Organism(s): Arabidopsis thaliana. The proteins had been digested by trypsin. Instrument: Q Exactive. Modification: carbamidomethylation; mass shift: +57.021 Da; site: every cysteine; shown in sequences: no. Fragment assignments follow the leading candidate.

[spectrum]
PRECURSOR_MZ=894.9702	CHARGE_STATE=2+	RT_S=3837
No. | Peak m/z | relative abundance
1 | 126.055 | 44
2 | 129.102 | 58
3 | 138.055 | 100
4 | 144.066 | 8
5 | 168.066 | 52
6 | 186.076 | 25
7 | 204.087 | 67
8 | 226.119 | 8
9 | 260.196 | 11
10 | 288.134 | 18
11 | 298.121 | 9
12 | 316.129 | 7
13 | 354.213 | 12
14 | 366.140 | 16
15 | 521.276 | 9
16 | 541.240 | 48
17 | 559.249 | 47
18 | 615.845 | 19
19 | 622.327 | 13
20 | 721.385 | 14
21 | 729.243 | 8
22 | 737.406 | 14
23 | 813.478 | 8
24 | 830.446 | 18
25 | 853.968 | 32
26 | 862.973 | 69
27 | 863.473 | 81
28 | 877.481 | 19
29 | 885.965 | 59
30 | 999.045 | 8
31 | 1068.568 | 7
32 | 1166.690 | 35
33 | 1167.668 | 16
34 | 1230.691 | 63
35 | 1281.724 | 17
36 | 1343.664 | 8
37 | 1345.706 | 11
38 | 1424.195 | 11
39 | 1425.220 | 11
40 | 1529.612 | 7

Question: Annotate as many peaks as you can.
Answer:
260.196 → y2
521.276 → y5
622.327 → y6
721.385 → y7
877.481 → y9
1230.691 → y12
615.845 → y12^2+
1345.706 → y13
737.406 → y14^2+
830.446 → y15^2+
316.129 → b2
559.249 → b4
129.102 → y1-H2O
813.478 → y9-CH4SO
1166.690 → y12-CH4SO
298.121 → b2-H2O
541.240 → b4-H2O
288.134 → a2
862.973 → p-CH4SO^2+
885.965 → p-H2O^2+
354.213 → int(PQK)
863.473 → p-CH4SO^2+ M+1

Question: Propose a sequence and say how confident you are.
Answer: EWKDPQKGVVTGGM[Oxidation]IK
How sure: secure, 99%

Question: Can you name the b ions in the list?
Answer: b2 and b4.

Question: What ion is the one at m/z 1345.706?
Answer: For m/z 1345.706, the assignment is y13: the last 13 residues (DPQKGVVTGGMIK), charge 1+.